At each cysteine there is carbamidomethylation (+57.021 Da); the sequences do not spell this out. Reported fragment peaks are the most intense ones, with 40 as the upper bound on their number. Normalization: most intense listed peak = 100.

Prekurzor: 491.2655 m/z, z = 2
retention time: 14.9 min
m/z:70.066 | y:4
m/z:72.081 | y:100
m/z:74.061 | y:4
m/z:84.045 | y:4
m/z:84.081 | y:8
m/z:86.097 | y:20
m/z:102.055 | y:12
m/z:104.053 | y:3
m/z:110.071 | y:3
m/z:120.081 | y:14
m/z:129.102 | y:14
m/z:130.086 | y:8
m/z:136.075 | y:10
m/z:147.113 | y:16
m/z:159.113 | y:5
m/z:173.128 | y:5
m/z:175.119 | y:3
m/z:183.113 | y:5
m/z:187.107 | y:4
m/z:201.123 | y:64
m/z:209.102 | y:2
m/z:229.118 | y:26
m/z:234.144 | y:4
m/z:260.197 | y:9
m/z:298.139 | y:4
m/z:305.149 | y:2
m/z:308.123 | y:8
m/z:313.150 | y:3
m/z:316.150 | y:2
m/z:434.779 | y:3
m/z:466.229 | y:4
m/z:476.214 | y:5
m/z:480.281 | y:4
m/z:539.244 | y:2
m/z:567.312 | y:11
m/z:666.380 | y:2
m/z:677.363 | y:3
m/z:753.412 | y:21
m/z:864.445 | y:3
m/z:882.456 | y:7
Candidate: VESVSGYIK
Confidence in the match: 99%
PTMs: none
Protein match: CRISPR-associated RAMP protein Csx10 (Cthe_2053, A3DH31)
Location: 152-160
Precursor neutral mass: 980.516 Da
Order taken from the database: G6-Y7
Annotation:
147.113  y(1) +K
260.197  y(2) +I
480.281  y(4) +GY
567.312  y(5) +S
666.380  y(6) +V
753.412  y(7) +S
882.456  y(8) +E
229.118  b(2) +VE
316.150  b(3) +S
129.102  y(1)-H2O
130.086  y(1)-NH3
864.445  y(8)-H2O
298.139  b(3)-H2O
201.123  a(2)
159.113  int. SV-CO
187.107  int. SV
308.123  int. SGY
72.081  imm(V)
84.045  imm(E-H2O)
84.081  imm(K-NH3)
86.097  imm(L/I)
102.055  imm(E)
136.075  imm(Y)

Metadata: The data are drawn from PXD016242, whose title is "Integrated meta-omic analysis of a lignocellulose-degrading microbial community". The sample: organism: SEM1b microbial consortium (Ruminiclostridium thermocellum, Coprothermobacter proteolyticus, Methanothermobacter thermautotrophicus and others); material: cells from culture; medium: spruce cellulose medium; time: 13 h. Protease: trypsin. The measurements used Q Exactive as the mass spectrometer and HCD for fragmentation.